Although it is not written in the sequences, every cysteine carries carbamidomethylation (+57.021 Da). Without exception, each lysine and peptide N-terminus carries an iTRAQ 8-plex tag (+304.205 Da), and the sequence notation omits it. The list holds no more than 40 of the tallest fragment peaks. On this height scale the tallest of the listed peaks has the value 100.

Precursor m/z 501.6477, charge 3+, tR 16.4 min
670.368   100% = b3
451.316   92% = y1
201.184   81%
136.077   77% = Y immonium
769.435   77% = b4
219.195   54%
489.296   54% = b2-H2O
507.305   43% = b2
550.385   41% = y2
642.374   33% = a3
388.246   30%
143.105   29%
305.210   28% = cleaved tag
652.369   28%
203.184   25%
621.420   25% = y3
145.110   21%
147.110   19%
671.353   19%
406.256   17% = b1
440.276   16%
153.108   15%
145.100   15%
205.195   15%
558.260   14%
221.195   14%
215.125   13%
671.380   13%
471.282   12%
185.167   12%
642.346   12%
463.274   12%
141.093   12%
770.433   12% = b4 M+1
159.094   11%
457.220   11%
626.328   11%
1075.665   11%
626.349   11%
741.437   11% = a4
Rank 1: TTYVIAVK
Confidence: very high
PTMs: only the fixed ones
Elemental formula: C56[13C]14H119N15[15N]2O18
Mass error: -7.8 ppm
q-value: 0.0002
Residues the ladder does not order: none

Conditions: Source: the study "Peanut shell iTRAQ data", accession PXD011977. This sample is of Arachis hypogaea origin. Recorded for this sample: run type: fraction series; material: shell; extract: high-pH reversed-phase peptide fraction; itraq channels: mixed treatment conditions. Enzymatic digestion was performed using trypsin. Data were collected on TripleTOF 5600.